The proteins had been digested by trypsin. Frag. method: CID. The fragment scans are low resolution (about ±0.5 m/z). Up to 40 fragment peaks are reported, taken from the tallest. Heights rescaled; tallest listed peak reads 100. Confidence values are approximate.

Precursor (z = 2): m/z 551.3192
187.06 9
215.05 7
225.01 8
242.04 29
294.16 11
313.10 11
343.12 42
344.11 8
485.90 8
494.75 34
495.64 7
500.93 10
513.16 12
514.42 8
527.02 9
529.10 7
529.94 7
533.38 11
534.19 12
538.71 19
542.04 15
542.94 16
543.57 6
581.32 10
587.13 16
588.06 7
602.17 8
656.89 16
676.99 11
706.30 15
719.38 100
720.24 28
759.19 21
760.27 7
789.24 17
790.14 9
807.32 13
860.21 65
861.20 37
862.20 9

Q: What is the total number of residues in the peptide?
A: Length: 10 residues.

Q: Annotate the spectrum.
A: b2-NH3 225.01 | b2 242.04 | b3 313.10 | y3 343.12 | y9 2+ 494.75 | y5 513.16 | precursor-H2O 2+ 542.04 | b7 759.19 | b7 isotope 760.27 | y7 789.24 | y7 isotope 790.14 | y8 860.21 | y8 isotope 861.20

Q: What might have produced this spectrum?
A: IQAFEGIPVK - 0.99

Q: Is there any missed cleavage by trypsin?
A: Zero.

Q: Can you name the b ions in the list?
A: b2, b3 and b7.